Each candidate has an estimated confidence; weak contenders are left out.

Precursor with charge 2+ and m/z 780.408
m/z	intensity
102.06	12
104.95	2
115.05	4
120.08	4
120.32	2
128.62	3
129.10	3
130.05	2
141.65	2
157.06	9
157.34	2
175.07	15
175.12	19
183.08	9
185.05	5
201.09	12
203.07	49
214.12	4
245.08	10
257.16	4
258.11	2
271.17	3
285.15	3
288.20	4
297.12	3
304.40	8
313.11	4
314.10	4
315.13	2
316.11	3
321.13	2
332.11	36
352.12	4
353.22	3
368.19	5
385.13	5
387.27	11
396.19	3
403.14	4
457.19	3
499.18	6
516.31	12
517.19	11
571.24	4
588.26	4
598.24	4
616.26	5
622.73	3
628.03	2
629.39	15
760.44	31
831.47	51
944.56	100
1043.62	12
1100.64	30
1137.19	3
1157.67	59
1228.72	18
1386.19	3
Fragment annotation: 175.12 (y1 +R); 288.20 (y2 +I); 387.27 (y3 +V); 516.31 (y4 +E); 629.39 (y5 +L); 760.44 (y6 +M); 831.47 (y7 +A); 944.56 (y8 +L); 1043.62 (y9 +V); 1100.64 (y10 +G); 1157.67 (y11 +G); 203.07 (b2 +SD); 332.11 (b3 +E); 403.14 (b4 +A); 517.19 (b6 +GG); 616.26 (b7 +V); 271.17 (y2-NH3); 185.05 (b2-H2O); 314.10 (b3-H2O); 385.13 (b4-H2O); 499.18 (b6-H2O); 598.24 (b7-H2O); 175.07 (a2); 588.26 (a7); 115.05 (internal-GG); 183.08 (internal-EA-H2O); 201.09 (internal-EA); 214.12 (internal-GGV); 245.08 (internal-DE); 258.11 (internal-EAG); 285.15 (internal-AGGV); 315.13 (internal-EAGG); 316.11 (internal-DEA); 102.06 (immonium E)
Assignment: SDEAGGVLAMLEVIR [secure]
Modifications: none
Chemical formula: C66H114N18O23S
Intensity explained: 85%
Bonds covered: 13 of 14
From protein: RRM domain-containing protein (PCOR1329_LOCUS37341, A0ABN9TAY4)

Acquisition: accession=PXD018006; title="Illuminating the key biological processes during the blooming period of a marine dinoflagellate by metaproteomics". Sample organism: Prorocentrum donghaiense. Metaproteomic comparison of field-collected cells of the bloom-forming marine dinoflagellate Prorocentrum donghaiense at non-bloom, mid-bloom and late-bloom stages, asking how high biomass growth is sustained under low CO2 and inorganic nutrients. The deposited runs appear to be high-pH fractions of peptide samples. The sample: material: cells (field phytoplankton); setting: coastal sea, dinoflagellate bloom area; extract: tryptic peptides, high-pH reversed-phase fraction. Digestion: trypsin. Instrument = Q Exactive HF; fragmentation = HCD.